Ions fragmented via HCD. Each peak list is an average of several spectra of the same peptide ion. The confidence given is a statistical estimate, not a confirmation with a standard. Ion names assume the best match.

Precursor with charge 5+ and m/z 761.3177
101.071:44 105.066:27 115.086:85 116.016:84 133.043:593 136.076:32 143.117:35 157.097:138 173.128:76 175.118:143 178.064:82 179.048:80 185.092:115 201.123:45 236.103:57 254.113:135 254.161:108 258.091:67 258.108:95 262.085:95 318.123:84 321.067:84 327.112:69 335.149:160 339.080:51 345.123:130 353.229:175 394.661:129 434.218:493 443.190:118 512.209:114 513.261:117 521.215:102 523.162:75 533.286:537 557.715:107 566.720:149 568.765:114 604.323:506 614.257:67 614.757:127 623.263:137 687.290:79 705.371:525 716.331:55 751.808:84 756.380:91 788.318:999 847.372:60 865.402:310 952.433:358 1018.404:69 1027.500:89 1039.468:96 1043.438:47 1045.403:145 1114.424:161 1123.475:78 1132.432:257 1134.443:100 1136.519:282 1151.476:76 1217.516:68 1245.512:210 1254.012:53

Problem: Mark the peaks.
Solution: 101.071: Q immonium, 133.043: C(cam) immonium, 157.097: internal PS-CO, 173.128: internal SL-CO, 175.118: y1+, 185.092: internal PS, 201.123: internal SL, 254.161: b2+, 258.091: internal PC[Carbamidomethyl], 258.108: internal QE, 262.085: internal TC[Carbamidomethyl], 318.123: y2-NH3+, 321.067: internal C[Carbamidomethyl]C[Carbamidomethyl], 327.112: internal PC[Carbamidomethyl]S-H2O, 335.149: y2+, 345.123: internal PC[Carbamidomethyl]S, 353.229: b3+, 394.661: b6++, 434.218: y3+, 443.190: b7++, 513.261: b4+, 533.286: y4+, 557.715: b9-H2O++, 566.720: b9++, 568.765: y10++, 604.323: y5+, 614.257: b10-H2O++, 623.263: b10++, 687.290: b11++, 705.371: y6+, 751.808: b12++, 788.318: b6+, 865.402: y7+, 952.433: y8+, 1018.404: b16++, 1039.468: y9+, 1045.403: b8+, 1114.424: b9-H2O+, 1123.475: b18++, 1132.432: b9+, 1136.519: y10+, 1217.516: a10+, 1245.512: b10+, 1254.012: b20++

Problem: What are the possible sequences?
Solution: RPVC[Carbamidomethyl]C[Carbamidomethyl]DPC[Carbamidomethyl]SLQEGC[Carbamidomethyl]C[Carbamidomethyl]RPITC[Carbamidomethyl]C[Carbamidomethyl]PSSC[Carbamidomethyl]TAVVC[Carbamidomethyl]R
Confidence: secure

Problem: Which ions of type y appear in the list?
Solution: y1, y2, y3, y4, y5, y6, y7, y8, y9 and y10.

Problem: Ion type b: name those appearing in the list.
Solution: b2, b3, b4, b6, b7, b8, b9, b10, b11, b12, b16, b18 and b20.

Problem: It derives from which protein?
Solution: Keratin-associated protein 2-1 (KRTAP2-1, Q9BYU5), residues 60 to 90 (shared; other genes: 3).